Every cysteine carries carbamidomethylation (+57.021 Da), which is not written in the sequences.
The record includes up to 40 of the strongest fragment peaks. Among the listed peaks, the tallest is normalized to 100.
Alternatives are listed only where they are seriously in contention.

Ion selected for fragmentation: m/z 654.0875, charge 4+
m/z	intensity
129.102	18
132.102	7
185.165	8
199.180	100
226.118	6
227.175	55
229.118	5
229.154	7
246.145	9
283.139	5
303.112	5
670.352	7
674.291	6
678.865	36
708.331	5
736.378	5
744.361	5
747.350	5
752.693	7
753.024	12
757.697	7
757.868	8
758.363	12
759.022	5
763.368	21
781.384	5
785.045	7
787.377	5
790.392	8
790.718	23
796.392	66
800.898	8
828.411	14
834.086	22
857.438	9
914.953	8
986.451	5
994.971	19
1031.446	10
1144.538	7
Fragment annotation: 132.102 -> y1 | 199.180 -> a2 | 227.175 -> b2 | 229.118 -> y2-NH3 | 246.145 -> y2 | 670.352 -> y12-NH3++ | 678.865 -> y12++ | 736.378 -> y13++ | 744.361 -> y19+++ | 763.368 -> y20+++ | 796.392 -> y21+++ | 800.898 -> y14++ | 834.086 -> y22+++ | 857.438 -> y15++ | 914.953 -> y16++ | 986.451 -> y17-NH3++ | 994.971 -> y17++
Ranked matches:
1. ILVGNKCDLEDERVVGKEQGQNL 0.99
Modifications: only the fixed ones
Chemical formula: C109H185N33O39S
Calculated mass: 2612.3228 Da
Mass error: -0.7 ppm
Cleavages seen: 12 of 22
Termini: one end was not made by the enzyme
Order taken from the database: N5-K6, E12-Q21

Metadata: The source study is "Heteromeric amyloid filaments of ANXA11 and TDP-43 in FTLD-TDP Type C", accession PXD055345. Sampled organism(s): Homo sapiens. The sample: material: prefrontal cortex, sarkosyl-insoluble filament extract; clinical group: FTLD-TDP type C; extract: sarkosyl-insoluble, chymotrypsin digest; fraction: 2. Digestion of the proteins employed chymotrypsin. Tandem mass spectra were obtained on Q Exactive Plus by means of HCD fragmentation.